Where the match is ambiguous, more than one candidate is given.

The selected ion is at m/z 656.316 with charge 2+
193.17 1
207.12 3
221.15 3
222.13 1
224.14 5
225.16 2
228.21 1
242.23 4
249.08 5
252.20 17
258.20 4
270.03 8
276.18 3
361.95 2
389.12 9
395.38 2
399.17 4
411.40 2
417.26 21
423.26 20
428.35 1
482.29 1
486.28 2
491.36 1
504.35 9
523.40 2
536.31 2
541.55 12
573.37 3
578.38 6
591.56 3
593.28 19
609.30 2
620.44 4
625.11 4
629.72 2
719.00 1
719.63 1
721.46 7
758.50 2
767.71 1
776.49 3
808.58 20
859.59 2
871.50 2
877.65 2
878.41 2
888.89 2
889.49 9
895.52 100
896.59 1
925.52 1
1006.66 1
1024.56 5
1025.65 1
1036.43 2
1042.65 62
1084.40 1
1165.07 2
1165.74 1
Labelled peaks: 242.23 -> a2 | 252.20 -> b2-H2O | 258.20 -> y2-H2O | 270.03 -> b2 | 276.18 -> y2 | 399.17 -> b3-H2O | 417.26 -> b3 | 423.26 -> y3 | 504.35 -> b4 | 536.31 -> y4 | 573.37 -> b5-H2O | 578.38 -> y10++ | 591.56 -> b5 | 593.28 -> y5 | 721.46 -> y6 | 758.50 -> b7-H2O | 776.49 -> b7 | 808.58 -> y7 | 889.49 -> b8 | 895.52 -> y8 | 896.59 -> y8 M+1 | 1024.56 -> y9-H2O | 1025.65 -> y9-H2O M+1 | 1036.43 -> b9 | 1042.65 -> y9
Proposed peptide: (ac)-NLFSSQGIM(ox)EK
Posterior probability: 90%
Molecular formula: C56H90N14O20S; Calculated monoisotopic mass: 1310.6177 Da; Bond coverage: 9 of 10; Protein: Small ribosomal subunit protein bS16 (rpsP, P21474); Taxon: Bacillus subtilis; Precursor neutral mass: 1310.617 Da; Stretches of unproven order: E10-K11

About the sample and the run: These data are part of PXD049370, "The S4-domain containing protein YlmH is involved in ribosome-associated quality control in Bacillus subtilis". The material is from Bacillus subtilis subsp. subtilis str. 168. Sample details: strain: 168; material: cells; medium: LB; extract: anti-FLAG affinity pull-down, in-gel tryptic digest. Proteolysis was carried out with trypsin. Source instrument: Q Exactive Plus. Fragment m/z values are accurate only to about 0.5.